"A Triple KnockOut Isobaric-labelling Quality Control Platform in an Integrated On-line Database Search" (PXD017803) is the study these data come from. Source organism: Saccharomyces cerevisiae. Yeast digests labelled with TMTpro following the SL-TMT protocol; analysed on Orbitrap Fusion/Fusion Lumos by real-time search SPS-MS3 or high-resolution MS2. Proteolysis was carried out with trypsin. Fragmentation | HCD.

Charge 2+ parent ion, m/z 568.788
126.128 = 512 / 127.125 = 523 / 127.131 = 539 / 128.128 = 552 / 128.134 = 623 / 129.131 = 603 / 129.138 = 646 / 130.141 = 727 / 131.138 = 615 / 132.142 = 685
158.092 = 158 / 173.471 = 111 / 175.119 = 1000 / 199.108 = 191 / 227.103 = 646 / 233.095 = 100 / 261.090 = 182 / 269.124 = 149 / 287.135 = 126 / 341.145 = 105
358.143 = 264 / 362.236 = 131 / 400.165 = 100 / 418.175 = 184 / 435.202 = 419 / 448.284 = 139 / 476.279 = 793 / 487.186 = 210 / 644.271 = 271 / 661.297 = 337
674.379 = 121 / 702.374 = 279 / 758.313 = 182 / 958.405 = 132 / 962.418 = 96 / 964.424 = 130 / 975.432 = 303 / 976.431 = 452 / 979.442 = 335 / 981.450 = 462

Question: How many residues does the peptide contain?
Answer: It has 7 residues.

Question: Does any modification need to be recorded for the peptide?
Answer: The answer is yes: an iTRAQ 8-plex tag on the N-terminus.

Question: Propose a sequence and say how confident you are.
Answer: (itraq8)-GNPEMER 99%

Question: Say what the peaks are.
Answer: y(1)-NH3 at 158.092, y(1) at 175.119, y(2)-NH3 at 287.135, internal-NPE at 341.145, internal-PEM at 358.143, b(1) at 362.236, y(3)-NH3 at 418.175, y(3) at 435.202, a(2) at 448.284, b(2) at 476.279, internal-PEME at 487.186, y(5)-NH3 at 644.271, y(5) at 661.297, a(4) at 674.379, b(4) at 702.374, y(6)-NH3 at 758.313

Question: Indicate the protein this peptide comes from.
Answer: Phosphoribosylformylglycinamidine synthase (ADE6, P38972), residues 513 to 519.

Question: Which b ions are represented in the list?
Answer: b1, b2 and b4.

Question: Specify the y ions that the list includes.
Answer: y1, y3 and y5.